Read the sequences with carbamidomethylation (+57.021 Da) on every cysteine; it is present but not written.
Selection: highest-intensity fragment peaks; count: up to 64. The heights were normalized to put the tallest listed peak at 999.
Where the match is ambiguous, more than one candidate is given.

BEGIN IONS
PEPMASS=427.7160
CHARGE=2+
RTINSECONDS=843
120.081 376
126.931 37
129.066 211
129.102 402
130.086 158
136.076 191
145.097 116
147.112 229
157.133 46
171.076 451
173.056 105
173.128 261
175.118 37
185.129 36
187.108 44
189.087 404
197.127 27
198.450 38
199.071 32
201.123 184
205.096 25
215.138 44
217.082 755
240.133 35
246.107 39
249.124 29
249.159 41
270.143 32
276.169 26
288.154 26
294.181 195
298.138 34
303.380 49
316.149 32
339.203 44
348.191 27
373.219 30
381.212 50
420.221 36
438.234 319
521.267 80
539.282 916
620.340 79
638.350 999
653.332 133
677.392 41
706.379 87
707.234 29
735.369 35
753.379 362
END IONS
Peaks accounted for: 147.11 [y1] | 294.18 [y2] | 381.21 [y3] | 438.23 [y4] | 539.28 [y5] | 270.14 [y5++] | 638.35 [y6] | 753.38 [y7] | 217.08 [b2] | 316.15 [b3] | 129.10 [y1-H2O] | 130.09 [y1-NH3] | 276.17 [y2-H2O] | 420.22 [y4-H2O] | 521.27 [y5-H2O] | 620.34 [y6-H2O] | 735.37 [y7-H2O] | 199.07 [b2-H2O] | 298.14 [b3-H2O] | 189.09 [a2] | 288.15 [a3] | 173.13 [VT-CO internal] | 201.12 [VT internal] | 246.11 [TGS internal] | 120.08 [Imm-F]
Interpretation: TDVTGSFK
ID confidence: 99%
Elemental formula: C37H59N9O14 | Mass error: -0.8 ppm | Share of listed intensity explained: 76% | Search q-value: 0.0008 | Neutral mass: 853.417 Da | Order taken from the database: none

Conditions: The digesting enzyme was trypsin. Tandem mass spectra were obtained by HCD.